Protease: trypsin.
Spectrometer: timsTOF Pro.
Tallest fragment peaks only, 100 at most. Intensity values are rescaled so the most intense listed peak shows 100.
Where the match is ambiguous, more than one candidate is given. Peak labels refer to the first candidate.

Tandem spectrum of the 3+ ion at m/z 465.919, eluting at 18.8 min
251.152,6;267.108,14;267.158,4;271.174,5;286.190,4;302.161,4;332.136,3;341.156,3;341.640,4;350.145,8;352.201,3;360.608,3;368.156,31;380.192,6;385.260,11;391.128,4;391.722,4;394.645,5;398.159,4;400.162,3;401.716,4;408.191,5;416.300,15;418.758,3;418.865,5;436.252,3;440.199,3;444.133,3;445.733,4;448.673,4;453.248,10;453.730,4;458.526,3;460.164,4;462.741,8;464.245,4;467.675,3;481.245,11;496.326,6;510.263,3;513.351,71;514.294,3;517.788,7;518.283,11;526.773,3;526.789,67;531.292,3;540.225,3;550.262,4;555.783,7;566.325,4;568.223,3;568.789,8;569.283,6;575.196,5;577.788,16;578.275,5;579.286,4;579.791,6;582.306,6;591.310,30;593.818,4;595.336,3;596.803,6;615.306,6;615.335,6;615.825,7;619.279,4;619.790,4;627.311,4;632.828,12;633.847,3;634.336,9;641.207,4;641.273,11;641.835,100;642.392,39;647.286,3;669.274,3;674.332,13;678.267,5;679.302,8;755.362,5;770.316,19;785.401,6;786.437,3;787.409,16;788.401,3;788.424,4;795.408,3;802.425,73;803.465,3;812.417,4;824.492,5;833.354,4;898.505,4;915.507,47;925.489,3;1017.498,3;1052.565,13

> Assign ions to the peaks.
- 251.152: int. HL
- 267.108: int. EH
- 286.190: y(2)-NH3
- 350.145: int. TEH-H2O
- 368.156: int. TEH
- 380.192: int. EHL
- 401.716: y(6) 2+
- 416.300: y(3)
- 453.248: a(4)
- 481.245: b(4)
- 496.326: y(4)-NH3
- 513.351: y(4)
- 517.788: y(8)-H2O 2+
- 518.283: y(8)-NH3 2+
- 526.789: y(8) 2+
- 540.225: int. EHLC[Carbamidomethyl]
- 582.306: y(9)-H2O 2+
- 591.310: y(9) 2+
- 632.828: y(10)-H2O 2+
- 641.835: y(10) 2+
- 642.392: y(5)
- 785.401: y(6)-NH3
- 802.425: y(6)
- 915.507: y(7)
- 1052.565: y(8)

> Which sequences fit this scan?
1) ITEHLC[Carbamidomethyl]EPLRK: near certain

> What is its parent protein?
AP complex subunit beta (XAT740_LOCUS27647, A0A815BT83, Adineta ricciae), residues 114 to 124; it is shared, with other genes numbering 19.

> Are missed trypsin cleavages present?
The missed-cleavage count is 1, with no cut after R10.

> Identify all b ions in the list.
b4.